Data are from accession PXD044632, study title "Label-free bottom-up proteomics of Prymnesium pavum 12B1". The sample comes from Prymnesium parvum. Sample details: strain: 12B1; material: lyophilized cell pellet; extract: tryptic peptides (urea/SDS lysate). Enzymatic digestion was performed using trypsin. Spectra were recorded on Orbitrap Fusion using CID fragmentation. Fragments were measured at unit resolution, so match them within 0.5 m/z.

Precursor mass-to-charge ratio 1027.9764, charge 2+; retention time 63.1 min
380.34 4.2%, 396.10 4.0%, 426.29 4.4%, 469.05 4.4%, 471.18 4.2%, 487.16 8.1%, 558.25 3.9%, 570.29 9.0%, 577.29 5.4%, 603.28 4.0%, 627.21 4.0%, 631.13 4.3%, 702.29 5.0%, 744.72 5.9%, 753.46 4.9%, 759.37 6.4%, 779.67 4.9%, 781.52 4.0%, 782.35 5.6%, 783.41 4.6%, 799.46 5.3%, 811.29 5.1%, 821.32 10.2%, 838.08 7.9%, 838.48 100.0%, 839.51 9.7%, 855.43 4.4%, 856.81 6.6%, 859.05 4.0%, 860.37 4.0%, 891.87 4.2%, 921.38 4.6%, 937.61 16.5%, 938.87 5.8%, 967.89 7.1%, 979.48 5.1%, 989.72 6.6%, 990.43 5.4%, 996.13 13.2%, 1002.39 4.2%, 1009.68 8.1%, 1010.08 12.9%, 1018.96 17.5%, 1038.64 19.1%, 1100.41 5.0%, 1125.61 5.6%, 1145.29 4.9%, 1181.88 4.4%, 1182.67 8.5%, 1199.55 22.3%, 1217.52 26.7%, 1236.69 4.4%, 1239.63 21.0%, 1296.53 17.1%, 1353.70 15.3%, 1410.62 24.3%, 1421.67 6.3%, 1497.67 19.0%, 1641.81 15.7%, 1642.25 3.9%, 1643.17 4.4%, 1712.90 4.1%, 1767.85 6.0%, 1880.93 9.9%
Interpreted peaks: {"487.16": "y4", "781.52": "y6 +FM[Oxidation]", "838.48": "y7 +G", "937.61": "y8 +V", "1038.64": "y9 +T", "1125.61": "y10 +S", "1182.67": "y11 +G", "1239.63": "y12 +G", "1296.53": "y13 +G", "1353.70": "y14 +G", "1410.62": "y15 +G", "1497.67": "y16 +S", "1641.81": "y18 +GS", "1712.90": "y19 +A", "471.18": "b6", "558.25": "b7 +S", "702.29": "b9 +SG", "759.37": "b10 +G", "1217.52": "b16", "1421.67": "b18 +GF", "1767.85": "b21 +M[Oxidation]QA", "1880.93": "b22 +L", "396.10": "b5-H2O", "627.21": "b8-H2O", "855.43": "b12-H2O", "1100.41": "b15-H2O", "1199.55": "b16-H2O", "821.32": "y18++ or y7-NH3", "1018.96": "p-H2O++", "839.51": "y7 M+1"}
Proposed sequence: AAEAAGSSGGGGGSTVGFM[Oxidation]QALR
Estimated probability: 0.99
Alternative assignments: none found
Precursor error: -5.1 ppm
Share of listed intensity explained: 69%
Backbone bonds with an ion: 18 of 22
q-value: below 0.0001
Residues whose order the peaks leave open: A1-A4, Q20-A21